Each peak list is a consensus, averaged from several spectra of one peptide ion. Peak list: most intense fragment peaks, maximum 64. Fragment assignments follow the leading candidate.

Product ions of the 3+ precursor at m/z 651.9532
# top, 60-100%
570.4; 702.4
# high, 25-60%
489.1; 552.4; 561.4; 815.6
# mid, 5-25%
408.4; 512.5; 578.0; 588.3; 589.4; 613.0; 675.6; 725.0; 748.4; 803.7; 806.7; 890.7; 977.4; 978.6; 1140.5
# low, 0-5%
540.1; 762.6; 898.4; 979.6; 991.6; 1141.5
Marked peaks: 588.3 [y5]; 702.4 [y6 +N]; 815.6 [y7 +I]; 978.6 [y8 +Y]; 748.4 [b6]; 570.4 [b9^2+ +NNY]; 890.7 [b15^2+]; 561.4 [b9-18^2+]; 578.0 [b10-98^2+]; 489.1 [b8^2+ or y4]; 589.4 [y5 isotope]; 979.6 [y8 isotope]
Peptide call: HS[+79.9663]NSLENNYINVENAR
Assignment confidence: 55%
Runners-up: HSNS[+79.9663]LENNYINVENAR (prob. 40%)

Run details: The sample analysed here came from Plasmodium falciparum. Precursors were fragmented using CID. Low-resolution MS/MS; allow 0.5 m/z on fragment masses.